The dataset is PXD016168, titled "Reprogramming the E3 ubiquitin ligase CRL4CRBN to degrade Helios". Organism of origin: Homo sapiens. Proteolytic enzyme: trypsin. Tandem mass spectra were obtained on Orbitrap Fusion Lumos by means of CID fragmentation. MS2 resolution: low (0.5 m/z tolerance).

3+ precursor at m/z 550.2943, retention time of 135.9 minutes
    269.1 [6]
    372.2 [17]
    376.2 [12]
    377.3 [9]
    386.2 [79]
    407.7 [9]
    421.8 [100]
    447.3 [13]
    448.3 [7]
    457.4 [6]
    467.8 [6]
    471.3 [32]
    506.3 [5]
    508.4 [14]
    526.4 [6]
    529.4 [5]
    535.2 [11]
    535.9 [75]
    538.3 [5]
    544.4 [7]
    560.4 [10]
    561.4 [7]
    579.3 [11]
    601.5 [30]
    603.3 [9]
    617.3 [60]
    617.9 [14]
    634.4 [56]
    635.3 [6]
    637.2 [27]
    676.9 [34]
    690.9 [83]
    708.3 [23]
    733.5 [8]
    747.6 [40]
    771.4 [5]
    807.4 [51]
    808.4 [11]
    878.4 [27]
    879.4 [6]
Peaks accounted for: 269.1 y2 | 579.3 y4 | 708.3 y5 | 807.4 y6 | 878.4 y7 | 508.4 y8 2+ | 506.3 b2 | 634.4 b3 | 771.4 b4 | 386.2 b4 2+ | 421.8 b5 2+ | 471.3 b6 2+ | 535.9 b7 2+ | 617.3 b8 2+ | 690.9 b9 2+ | 747.6 b10 2+ | 544.4 precursor-H2O 3+ | 635.3 b3 isotope | 808.4 y6 isotope | 879.4 y7 isotope
Rank 1: [TMT6plex]-LYQHAVEYFLH
Confidence: very high
Modifications: a TMT 6/10/11-plex tag on the N-terminus | Elemental formula: C77[13C]4H114N17[15N]O19 | Explained intensity: 74% | Cleavages seen: 9 of 10 | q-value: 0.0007 | Protein match: Vacuolar protein sorting-associated protein 4A (VPS4A, Q9UN37) | Species: Homo sapiens | Observed mass: 1647.861 Da | Residues whose order the peaks leave open: L1-Y2